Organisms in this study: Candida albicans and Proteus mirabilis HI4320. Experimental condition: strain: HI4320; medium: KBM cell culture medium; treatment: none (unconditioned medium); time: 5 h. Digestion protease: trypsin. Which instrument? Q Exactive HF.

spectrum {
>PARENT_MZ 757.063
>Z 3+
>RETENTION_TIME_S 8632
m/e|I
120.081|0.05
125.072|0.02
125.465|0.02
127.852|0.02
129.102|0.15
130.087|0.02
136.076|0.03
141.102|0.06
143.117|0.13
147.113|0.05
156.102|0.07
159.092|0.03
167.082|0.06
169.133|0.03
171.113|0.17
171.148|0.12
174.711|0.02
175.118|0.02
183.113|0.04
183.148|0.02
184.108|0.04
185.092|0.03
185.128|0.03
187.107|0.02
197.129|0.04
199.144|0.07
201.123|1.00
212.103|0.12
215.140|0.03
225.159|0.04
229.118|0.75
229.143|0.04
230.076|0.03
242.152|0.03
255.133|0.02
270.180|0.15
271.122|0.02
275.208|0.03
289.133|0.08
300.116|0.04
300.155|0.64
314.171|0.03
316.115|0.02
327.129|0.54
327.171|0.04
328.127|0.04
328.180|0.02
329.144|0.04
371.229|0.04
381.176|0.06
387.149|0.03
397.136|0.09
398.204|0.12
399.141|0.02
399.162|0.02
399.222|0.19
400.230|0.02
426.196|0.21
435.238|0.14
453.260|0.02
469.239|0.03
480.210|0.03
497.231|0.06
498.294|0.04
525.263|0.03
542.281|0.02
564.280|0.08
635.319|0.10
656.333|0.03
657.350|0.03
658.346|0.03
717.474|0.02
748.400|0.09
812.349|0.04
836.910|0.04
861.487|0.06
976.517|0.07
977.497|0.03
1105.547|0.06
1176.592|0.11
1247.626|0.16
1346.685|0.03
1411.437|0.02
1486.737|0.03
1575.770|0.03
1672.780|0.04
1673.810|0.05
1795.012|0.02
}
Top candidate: DIAVVVPNDVAAEDILAEC(cam)KK
ID confidence: 99%
Mods: carbamidomethylation on C19 | Elemental formula: C98H165N25O34S | Theoretical neutral mass: 2268.1671 Da | Matched intensity: 78% | Bond coverage: 18 of 20 | Protein: Phenylalanine--tRNA ligase beta subunit (pheT, B4ETL1) | Species: Proteus mirabilis | Observed mass: 2268.167 Da | Residues the ladder does not order: D1-I2, N8-D9
Matched peaks: y1-H2O at 129.102; y1-NH3 at 130.087; int(AV-CO) at 143.117; y1 at 147.113; int(VP-CO) at 169.133; int(AV) at 171.113; int(VV-CO) at 171.148; int(PN-CO) at 184.108; int(IA) at 185.128; int(VP) at 197.129; int(VV) at 199.144; a2 at 201.123; int(PN) at 212.103; b2 at 229.118; int(ND) at 230.076; int(AVV) at 270.180; y2 at 275.208; int(C(cam)K) at 289.133; b3 at 300.155; int(LAE) at 314.171; int(AED) at 316.115; int(PND) at 327.129; int(NDV) at 329.144; a4 at 371.229; int(AAED) at 387.149; b4 at 399.222; int(VPND) at 426.196; y3 at 435.238; int(PNDVA) at 497.231; b5 at 498.294; y4 at 564.280; y5 at 635.319; y18 3+ at 657.350; y6 at 748.400; y15 2+ at 836.910; y7 at 861.487; y8 at 976.517; y9 at 1105.547; y10 at 1176.592; y11 at 1247.626; y12 at 1346.685; y14 at 1575.770